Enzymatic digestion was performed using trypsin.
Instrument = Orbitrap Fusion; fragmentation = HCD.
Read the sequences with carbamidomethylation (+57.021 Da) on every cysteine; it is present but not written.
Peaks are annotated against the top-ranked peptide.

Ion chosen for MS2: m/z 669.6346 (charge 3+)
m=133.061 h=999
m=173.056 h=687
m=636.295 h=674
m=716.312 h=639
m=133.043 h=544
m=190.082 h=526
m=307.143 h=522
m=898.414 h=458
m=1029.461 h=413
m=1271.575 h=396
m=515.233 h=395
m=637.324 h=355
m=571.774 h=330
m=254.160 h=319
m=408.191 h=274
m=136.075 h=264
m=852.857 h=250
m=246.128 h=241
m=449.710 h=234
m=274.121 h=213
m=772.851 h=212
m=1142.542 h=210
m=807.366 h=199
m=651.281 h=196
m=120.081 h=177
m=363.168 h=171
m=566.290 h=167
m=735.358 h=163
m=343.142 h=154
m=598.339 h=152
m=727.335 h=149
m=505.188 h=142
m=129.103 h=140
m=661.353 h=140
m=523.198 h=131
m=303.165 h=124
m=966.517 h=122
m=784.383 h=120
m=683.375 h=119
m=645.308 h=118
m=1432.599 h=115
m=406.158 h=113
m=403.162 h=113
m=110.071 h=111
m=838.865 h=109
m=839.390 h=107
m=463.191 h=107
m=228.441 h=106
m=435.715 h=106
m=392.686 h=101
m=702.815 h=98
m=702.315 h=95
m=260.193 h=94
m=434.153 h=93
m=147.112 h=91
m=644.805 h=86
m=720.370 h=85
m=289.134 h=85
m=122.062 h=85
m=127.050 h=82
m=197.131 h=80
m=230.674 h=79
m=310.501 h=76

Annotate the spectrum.
133.061 y1 +N
190.082 y2 +G
303.165 y3 +L
463.191 y4 +C
254.160 b2 +RP
735.358 b7
898.414 b8 +Y
449.710 b8^2
1029.461 b9 +M
515.233 b9^2
1142.542 b10 +L
571.774 b10^2
1271.575 b11 +E
636.295 b11^2
716.312 b12^2 +C
772.851 b13^2 +L
852.857 b14^2 +C
173.056 y2-NH3
246.128 int. CL-CO
274.121 int. CL
403.162 int. LEC
434.153 int. CLC
110.071 imm. H
133.043 imm. C(cam)
136.075 imm. Y

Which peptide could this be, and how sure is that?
{"RPHETGGYMLECLCLGN": "99%"}

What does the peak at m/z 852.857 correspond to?
It is b14^2 at m/z 852.857: the first 14 residues (RPHETGGYMLECLC), charge 2+.